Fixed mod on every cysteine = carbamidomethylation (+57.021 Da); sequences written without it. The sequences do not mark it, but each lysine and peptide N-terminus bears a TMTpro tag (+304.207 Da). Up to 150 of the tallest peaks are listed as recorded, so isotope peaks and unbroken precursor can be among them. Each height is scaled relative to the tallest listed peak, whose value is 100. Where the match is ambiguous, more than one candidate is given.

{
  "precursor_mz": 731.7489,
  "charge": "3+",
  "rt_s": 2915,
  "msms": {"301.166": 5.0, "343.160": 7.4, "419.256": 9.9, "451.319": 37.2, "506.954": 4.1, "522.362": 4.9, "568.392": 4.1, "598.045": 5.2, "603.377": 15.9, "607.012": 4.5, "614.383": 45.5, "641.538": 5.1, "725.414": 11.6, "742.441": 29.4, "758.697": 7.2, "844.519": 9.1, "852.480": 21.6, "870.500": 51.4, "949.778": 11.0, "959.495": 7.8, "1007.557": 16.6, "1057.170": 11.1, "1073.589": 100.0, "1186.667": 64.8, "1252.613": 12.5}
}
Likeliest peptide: NLAQLNDIHQQYK
Chance of being right: 0.99
Elemental formula: C85[13C]14H159N23[15N]4O28
Precursor error: +2.3 ppm
Matched intensity: 79%
Backbone bonds with an ion: 9 of 12
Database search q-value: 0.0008
Species: Homo sapiens
Measured neutral mass: 2192.225 Da
Assignments: b7 (1073.589), b8 (1186.667), y4 (870.500), y2 (614.383), y1 (451.319), y3 (742.441), y5 (1007.557), b3 (603.377), y3-NH3 (725.414), b1 (419.256), b5 (844.519), int(LND) (343.160)

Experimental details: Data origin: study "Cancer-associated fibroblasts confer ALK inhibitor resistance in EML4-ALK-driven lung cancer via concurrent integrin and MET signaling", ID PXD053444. Species: Homo sapiens. Sample details: run type: fraction series; extract: whole proteome (no phospho-enrichment); tmt channels: vehicle (DMSO) or ALK inhibitor (AL1), monoculture or coculture with fibroblasts, 4 replicates each; fraction: 18. Proteins were digested with trypsin. For these measurements the instrument was Q Exactive.